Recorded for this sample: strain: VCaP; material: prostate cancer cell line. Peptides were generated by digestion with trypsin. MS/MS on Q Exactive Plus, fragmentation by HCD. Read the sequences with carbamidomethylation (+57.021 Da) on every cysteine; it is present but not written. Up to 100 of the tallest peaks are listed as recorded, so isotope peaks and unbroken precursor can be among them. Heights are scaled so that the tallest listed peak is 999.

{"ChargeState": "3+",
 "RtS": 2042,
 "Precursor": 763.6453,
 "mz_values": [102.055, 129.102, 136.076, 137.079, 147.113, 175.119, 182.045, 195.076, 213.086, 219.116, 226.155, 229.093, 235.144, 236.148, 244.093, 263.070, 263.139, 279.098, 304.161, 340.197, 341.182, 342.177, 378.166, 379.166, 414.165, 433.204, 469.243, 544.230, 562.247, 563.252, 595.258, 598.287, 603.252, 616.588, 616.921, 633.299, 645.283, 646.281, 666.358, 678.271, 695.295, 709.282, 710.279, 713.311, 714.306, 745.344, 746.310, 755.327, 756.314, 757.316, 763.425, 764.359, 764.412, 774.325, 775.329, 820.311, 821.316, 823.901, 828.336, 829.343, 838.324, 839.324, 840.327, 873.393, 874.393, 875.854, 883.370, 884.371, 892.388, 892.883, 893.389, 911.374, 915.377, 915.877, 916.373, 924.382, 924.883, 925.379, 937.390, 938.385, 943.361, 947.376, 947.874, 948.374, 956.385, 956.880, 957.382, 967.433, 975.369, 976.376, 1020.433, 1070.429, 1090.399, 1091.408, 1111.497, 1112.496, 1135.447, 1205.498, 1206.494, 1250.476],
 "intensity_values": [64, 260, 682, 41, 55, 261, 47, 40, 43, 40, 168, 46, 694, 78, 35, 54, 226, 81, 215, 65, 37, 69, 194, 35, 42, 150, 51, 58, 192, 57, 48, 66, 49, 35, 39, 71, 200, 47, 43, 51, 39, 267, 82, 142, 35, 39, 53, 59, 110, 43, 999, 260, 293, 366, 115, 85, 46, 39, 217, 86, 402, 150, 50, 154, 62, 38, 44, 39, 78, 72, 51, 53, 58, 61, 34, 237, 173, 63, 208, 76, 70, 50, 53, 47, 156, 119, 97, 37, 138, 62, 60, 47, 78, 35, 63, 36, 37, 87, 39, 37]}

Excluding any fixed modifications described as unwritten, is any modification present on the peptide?
Yes, it has oxidation on M11 and oxidation on M14.

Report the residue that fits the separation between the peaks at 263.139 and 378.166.
gap=115.027; residue=aspartate (D); residue mass=115.027

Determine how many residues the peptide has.
Length: 18 residues.

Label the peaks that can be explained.
102.055 -> immonium E, 136.076 -> immonium Y, 137.079 -> immonium Y iso1, 175.119 -> y1+, 213.086 -> DP internal, 226.155 -> PK internal, 235.144 -> a2+, 236.148 -> a2+ iso1, 244.093 -> NE internal, 263.070 -> DM(+15.99) internal, 263.139 -> b2+, 279.098 -> YD internal, 304.161 -> y2+, 340.197 -> PKN internal, 341.182 -> DPK internal, 378.166 -> b3+, 379.166 -> b3+ iso1, 433.204 -> y3+, 469.243 -> PKNE internal, 544.230 -> y4-H2O+, 562.247 -> y4+, 563.252 -> y4+ iso1, 598.287 -> PKNEE internal, 603.252 -> b10++, 645.283 -> y5-CH4SO+, 646.281 -> y5-CH4SO+ iso1, 709.282 -> y5+, 710.279 -> y5+ iso1, 713.311 -> PKNEED internal, 774.325 -> y6-CH4SO+, 775.329 -> y6-CH4SO+ iso1, 820.311 -> y6-H2O+, 821.316 -> y6-H2O+ iso1, 838.324 -> y6+, 839.324 -> y6+ iso1, 840.327 -> y6+ iso2, 873.393 -> y7-CH4SO+, 874.393 -> y7-CH4SO+ iso1, 924.382 -> y15-CH4SO++, 924.883 -> y15-CH4SO++ iso1, 925.379 -> y15-CH4SO++ iso2, 937.390 -> y7+, 947.376 -> y15-H2O++, 947.874 -> y15-H2O++ iso1, 948.374 -> y15-H2O++ iso2, 956.385 -> y15++, 956.880 -> y15++ iso1, 957.382 -> y15++ iso2, 1020.433 -> y8-CH4SO+, 1205.498 -> b10+, 1206.494 -> b10+ iso1, 1250.476 -> y10-CH4SO+

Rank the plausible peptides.
VYDPKNEEDDM(+15.99)VEM(+15.99)EEER
Reliability: near certain
Runners-up: none close

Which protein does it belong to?
Nucleobindin-2 (NUCB2, P80303), residues 277 to 294.